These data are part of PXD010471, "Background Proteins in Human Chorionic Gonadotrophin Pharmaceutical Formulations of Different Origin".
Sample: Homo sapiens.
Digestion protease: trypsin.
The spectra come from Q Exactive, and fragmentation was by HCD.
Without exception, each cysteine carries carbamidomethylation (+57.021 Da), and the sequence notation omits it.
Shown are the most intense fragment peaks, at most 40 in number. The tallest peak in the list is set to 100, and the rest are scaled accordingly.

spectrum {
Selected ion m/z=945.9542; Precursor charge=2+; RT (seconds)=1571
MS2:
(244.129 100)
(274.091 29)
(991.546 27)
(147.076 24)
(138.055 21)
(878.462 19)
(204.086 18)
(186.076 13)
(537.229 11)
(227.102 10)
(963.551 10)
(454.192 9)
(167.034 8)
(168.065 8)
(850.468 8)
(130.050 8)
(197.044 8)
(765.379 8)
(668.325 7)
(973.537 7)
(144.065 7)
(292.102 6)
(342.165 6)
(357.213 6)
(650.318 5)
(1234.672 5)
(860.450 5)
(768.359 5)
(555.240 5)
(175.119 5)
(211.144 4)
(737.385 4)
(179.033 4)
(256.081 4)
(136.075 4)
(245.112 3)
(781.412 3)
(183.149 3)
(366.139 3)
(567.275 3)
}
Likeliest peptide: LPGPSDTPILPQ with O-linked sugar of composition HexNAc1Hex1NeuAc1 (+656.228 Da) (unlocalised) [0.90]
Observed mass: 1889.894 Da
Annotated peaks:
- 147.076: y1
- 244.129: y2
- 357.213: y3
- 211.144: b2
- 567.275: b6
- 668.325: b7
- 765.379: b8
- 878.462: b9
- 991.546: b10
- 130.050: y1-NH3
- 227.102: y2-NH3
- 650.318: b7-H2O
- 860.450: b9-H2O
- 973.537: b10-H2O
- 183.149: a2
- 737.385: a8
- 850.468: a9
- 963.551: a10
- 138.055: ox HexNAc fragment
- 144.065: ox HexNAc fragment
- 168.065: ox HexNAc-2H2O
- 186.076: ox HexNAc-H2O
- 204.086: ox HexNAc
- 274.091: ox NeuAc-H2O
- 292.102: ox NeuAc
- 366.139: ox HexHexNAc
- 1234.672: Y0
- 454.192: int. PGPSD
- 555.240: int. PGPSDT